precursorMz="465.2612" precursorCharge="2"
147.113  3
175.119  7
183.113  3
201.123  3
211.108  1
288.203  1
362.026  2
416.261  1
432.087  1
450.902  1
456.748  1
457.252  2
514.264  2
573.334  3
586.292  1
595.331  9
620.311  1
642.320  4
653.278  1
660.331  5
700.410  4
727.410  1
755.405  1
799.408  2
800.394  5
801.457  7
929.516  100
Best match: LRDEQLR
Match confidence: fairly confident
Lower-ranked matches: n/a
Theoretical neutral mass: 928.5090 Da
Explained intensity: 73%
Backbone bonds with an ion: 4 of 6
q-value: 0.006
Protein: Threonine--tRNA ligase 2, cytoplasmic (Tars3, Q8BLY2)
Residues: 32-38
Taxon: Mus musculus
Neutral mass: 928.508 Da
Order not fixed by the main ion series: L1-R2, D3-E4
Peaks accounted for: 929.516 precursor+, 175.119 y1+, 660.331 y5+, 642.320 b5+, 514.264 b4+, 799.408 y6-NH3+, 456.748 precursor-NH3++, 288.203 y2+, 727.410 a6+, 416.261 y3+, 755.405 b6+

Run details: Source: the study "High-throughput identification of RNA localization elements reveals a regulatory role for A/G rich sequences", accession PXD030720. The analysed material came from Mus musculus. Cleavage enzyme: trypsin. For these measurements the instrument was Q Exactive HF. The software merged each recognised isotope cluster into one peak at charge 1.